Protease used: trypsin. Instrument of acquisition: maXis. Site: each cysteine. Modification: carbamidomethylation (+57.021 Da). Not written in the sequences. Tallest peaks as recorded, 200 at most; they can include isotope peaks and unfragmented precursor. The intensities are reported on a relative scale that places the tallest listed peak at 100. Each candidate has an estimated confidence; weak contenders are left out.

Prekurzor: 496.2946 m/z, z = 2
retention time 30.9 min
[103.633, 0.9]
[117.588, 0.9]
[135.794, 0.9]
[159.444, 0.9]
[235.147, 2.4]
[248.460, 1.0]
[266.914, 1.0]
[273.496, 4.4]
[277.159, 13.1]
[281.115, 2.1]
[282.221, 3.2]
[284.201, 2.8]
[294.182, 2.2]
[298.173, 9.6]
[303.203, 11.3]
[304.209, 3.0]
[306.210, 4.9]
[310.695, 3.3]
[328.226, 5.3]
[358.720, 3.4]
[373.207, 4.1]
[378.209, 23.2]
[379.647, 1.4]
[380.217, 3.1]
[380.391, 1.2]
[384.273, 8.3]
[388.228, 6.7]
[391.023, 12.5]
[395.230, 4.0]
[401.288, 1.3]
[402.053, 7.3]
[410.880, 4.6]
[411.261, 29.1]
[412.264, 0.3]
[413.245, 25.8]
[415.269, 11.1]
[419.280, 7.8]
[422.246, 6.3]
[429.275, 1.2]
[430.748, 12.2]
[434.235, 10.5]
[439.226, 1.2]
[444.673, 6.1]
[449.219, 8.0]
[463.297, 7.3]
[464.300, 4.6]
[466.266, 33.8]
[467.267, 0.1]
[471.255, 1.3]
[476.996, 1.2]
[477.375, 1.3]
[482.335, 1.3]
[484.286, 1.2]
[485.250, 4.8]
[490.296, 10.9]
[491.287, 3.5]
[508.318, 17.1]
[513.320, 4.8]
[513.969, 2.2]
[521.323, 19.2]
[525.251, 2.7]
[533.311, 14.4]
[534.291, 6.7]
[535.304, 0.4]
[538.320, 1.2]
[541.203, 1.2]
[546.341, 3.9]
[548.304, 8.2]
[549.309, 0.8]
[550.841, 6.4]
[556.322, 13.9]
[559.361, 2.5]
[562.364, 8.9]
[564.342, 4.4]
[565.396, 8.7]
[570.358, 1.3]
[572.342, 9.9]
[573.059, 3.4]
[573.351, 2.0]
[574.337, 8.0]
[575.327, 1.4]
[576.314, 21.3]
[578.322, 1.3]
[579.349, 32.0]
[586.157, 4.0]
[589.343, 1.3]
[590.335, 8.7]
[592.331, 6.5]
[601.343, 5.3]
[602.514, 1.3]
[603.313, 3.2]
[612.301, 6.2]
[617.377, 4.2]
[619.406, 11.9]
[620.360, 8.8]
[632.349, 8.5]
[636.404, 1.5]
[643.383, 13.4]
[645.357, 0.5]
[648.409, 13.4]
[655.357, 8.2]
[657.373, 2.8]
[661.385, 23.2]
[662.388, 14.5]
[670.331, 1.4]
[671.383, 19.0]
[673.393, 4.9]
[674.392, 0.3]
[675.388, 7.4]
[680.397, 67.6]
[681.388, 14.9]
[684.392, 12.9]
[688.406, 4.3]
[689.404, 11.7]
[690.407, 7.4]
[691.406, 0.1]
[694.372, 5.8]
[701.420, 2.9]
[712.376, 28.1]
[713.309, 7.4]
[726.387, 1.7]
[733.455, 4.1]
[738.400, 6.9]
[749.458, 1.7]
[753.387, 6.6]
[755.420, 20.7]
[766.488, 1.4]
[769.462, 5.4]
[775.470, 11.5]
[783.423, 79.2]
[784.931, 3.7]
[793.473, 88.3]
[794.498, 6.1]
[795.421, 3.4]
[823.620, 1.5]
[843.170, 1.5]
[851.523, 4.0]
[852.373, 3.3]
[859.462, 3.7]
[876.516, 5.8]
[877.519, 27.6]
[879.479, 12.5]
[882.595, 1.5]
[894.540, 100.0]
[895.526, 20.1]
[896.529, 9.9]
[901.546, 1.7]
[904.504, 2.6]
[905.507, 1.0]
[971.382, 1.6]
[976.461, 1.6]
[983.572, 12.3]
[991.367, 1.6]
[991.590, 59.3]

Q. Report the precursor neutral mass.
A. Computed: 990.575 Da. Method: (m/z − 1.00728) × 2.

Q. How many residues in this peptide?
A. A total of 9 residues.

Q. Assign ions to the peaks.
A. 284.201 -> a3; 294.182 -> b3-H2O; 303.203 -> y3; 304.209 -> y3 iso1; 328.226 -> internal LTL; 395.230 -> b4-H2O; 413.245 -> b4; 466.266 -> y4; 467.267 -> y4 iso1; 491.287 -> internal LTLY; 508.318 -> b5-H2O; 579.349 -> y5; 671.383 -> b6-H2O; 680.397 -> y6; 775.470 -> y7-H2O; 793.473 -> y7; 876.516 -> y8-H2O; 894.540 -> y8

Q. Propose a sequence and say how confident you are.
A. PTLTLYVGK
Confidence: near certain, 99%
Alternatives: none in contention

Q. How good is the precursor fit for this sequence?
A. Computed m/z 496.2948, giving -0.3 ppm error.

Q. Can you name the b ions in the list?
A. b4.

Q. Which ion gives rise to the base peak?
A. Peak m/z 894.540 -> y8: the last 8 residues (TLTLYVGK), charge 1+.

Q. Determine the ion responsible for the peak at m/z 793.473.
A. The ion at m/z 793.473 is y7, corresponding to the last 7 residues (LTLYVGK), charge 1+.